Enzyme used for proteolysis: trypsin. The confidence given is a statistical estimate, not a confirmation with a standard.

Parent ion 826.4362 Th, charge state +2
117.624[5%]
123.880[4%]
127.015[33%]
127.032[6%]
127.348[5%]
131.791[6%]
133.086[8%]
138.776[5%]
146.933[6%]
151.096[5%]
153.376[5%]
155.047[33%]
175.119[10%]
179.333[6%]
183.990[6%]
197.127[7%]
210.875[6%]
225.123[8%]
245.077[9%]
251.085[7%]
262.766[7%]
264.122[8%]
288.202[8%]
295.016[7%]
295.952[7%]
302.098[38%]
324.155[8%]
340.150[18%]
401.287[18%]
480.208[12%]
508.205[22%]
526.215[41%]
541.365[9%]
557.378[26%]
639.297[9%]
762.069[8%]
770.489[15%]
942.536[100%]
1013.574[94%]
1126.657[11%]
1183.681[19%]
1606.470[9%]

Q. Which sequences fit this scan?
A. [-17.0265]-QLDEGLAGDNVGVLLR
Reliability: almost certain, 99%

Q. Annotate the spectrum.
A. {"y1": 175.119, "a2": 197.127, "b2": 225.123, "internal DE": 245.077, "y2": 288.202, "internal DEG": 302.098, "b3": 340.150, "y3": 401.287, "b5-H2O": 508.205, "b5": 526.215, "y5": 557.378, "b6": 639.297, "y7": 770.489, "y9": 942.536, "y10": 1013.574, "y11": 1126.657, "y12": 1183.681}

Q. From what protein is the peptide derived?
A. Elongation factor Tu (tuf, P64030), residues 269 to 284.

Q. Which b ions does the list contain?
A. b2, b3, b5 and b6.

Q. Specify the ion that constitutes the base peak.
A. m/z 942.536 is assigned as y9, that is, the last 9 residues (GDNVGVLLR), charge 1+.

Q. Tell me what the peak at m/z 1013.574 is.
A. The peak at m/z 1013.574 is assigned to y10, which represents the last 10 residues (AGDNVGVLLR), charge 1+.